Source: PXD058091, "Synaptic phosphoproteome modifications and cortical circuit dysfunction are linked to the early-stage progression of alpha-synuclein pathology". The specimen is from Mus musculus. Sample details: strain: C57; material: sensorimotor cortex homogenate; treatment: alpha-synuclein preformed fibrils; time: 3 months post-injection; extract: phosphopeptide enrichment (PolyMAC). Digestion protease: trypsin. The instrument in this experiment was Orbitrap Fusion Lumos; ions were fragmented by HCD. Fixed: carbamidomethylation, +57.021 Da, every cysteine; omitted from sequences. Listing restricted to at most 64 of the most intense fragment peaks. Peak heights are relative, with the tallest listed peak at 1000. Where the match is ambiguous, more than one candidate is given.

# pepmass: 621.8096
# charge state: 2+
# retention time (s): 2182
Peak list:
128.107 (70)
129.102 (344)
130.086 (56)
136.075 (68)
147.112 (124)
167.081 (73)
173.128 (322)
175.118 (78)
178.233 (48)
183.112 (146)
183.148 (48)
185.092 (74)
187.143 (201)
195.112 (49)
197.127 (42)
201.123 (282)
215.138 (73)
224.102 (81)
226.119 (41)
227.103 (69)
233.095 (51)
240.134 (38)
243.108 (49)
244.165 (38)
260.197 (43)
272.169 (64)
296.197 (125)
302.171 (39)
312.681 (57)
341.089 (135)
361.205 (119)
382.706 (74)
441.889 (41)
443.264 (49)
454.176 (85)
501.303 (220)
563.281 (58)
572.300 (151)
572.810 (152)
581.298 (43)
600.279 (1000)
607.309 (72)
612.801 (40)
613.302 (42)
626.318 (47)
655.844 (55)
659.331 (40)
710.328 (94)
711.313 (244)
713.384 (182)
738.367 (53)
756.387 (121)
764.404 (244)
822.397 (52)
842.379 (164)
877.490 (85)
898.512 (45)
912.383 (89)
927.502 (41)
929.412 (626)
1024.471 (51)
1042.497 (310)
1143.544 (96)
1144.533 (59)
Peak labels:
mz,ion
147.11,y1 +K
260.20,y2 +I
600.28,y4 +PY(ph)
842.38,y6 +NQ
929.41,y7 +S
1042.50,y8 +L
1143.54,y9 +T
201.12,b2 +VT
129.10,y1-H2O
130.09,y1-NH3
711.31,y5-NH3
912.38,y7-NH3
183.11,b2-H2O
296.20,b3-H2O
626.32,b6-NH3
173.13,a2
612.80,parent-H2O++
613.30,parent-NH3++
187.14,internal TL-CO
197.13,internal TL-H2O
215.14,internal TL
226.12,internal QP
243.11,internal NQ
302.17,internal TLS
341.09,internal PY(ph)
454.18,internal PY(ph)I
136.08,imm Y
Best match: VTLSNQPY(ph)IK
Probability: 0.99
Mods: phosphorylation on Y8; Elemental formula: C53H88N13O19P; Theoretical neutral mass: 1241.6057 Da; Matched intensity: 62%; Source protein: Thy-1 membrane glycoprotein (Thy1, P01831); Position in protein: 79-88; Organism: Mus musculus; Observed mass: 1241.605 Da; Order not fixed by the main ion series: N5-Q6, P7-Y8